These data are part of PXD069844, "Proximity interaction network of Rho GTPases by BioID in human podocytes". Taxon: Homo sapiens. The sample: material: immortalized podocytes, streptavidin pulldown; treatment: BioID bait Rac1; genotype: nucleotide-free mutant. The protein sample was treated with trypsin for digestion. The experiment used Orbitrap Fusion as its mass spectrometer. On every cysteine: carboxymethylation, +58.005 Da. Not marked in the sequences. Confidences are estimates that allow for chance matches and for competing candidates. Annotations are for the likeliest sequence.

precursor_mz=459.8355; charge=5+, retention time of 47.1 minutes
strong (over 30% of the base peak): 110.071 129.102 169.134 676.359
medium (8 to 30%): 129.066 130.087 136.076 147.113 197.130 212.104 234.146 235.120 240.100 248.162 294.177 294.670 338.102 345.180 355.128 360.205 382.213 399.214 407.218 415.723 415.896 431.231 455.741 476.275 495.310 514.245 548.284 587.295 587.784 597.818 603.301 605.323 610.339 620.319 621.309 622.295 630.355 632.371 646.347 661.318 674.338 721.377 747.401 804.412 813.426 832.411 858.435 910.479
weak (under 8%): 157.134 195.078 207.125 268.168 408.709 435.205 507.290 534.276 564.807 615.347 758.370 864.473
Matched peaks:
m/z 147.11: y1
m/z 248.16: y2
m/z 476.28: y4
m/z 605.32: y5
m/z 676.36: y6
m/z 813.43: y7
m/z 407.22: y7 2+
m/z 910.48: y8
m/z 455.74: y8 2+
m/z 548.28: y10 2+
m/z 597.82: y11 2+
m/z 646.35: y12 2+
m/z 431.23: y12 3+
m/z 129.10: y1-H2O
m/z 130.09: y1-NH3
m/z 345.18: y3-H2O
m/z 240.10: b2-H2O
m/z 355.13: b3-H2O
m/z 268.17: internal-PVA
m/z 382.21: internal-PVAN
m/z 435.21: internal-PHAE
m/z 495.31: internal-QRPL
m/z 110.07: imm(H)
Assignment: EQDQRPLHPVANPHAEIS[Formyl]TK, 0.85; or EQDQRPLHPVANPHAEIST[Formyl]K, 0.05
These differ only in where the modification sits.
Theoretical neutral mass: 2294.1404 Da | Error: +0.3 ppm | Backbone bonds with an ion: 10 of 19 | Species: Homo sapiens | Neutral mass: 2294.141 Da